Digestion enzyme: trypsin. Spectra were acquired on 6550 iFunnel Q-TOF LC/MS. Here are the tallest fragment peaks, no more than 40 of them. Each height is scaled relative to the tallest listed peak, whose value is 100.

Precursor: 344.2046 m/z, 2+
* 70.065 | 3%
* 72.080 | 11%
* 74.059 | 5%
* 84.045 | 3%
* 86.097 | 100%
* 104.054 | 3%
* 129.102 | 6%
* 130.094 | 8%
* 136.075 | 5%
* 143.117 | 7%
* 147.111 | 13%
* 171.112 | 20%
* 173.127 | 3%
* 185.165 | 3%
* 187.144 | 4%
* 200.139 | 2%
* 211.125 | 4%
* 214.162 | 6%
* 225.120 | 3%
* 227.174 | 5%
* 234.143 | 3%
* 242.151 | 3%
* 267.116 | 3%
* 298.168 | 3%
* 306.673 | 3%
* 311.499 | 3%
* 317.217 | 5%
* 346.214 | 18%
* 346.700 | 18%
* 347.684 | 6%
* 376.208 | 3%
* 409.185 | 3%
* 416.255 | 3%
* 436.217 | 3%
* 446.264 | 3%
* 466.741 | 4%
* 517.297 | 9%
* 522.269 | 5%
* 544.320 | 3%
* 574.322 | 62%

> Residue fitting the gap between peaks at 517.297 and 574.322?
Difference 57.025, in line with glycine (G) (residue mass 57.021).

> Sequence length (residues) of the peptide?
Length: 7 residues.

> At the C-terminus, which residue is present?
K (lysine).

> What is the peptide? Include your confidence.
LGAEGIK, probability 0.95

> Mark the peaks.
{"L/I immonium": 86.097, "y6": 574.322, "b2": 171.112, "y1": 147.111, "y5": 517.297, "a2": 143.117, "y1-H2O": 129.102, "y3": 317.217, "y4": 446.264, "b3": 242.151, "E-H2O immonium": 84.045}

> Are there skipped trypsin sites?
No missed cleavages.

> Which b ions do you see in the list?
b2 and b3.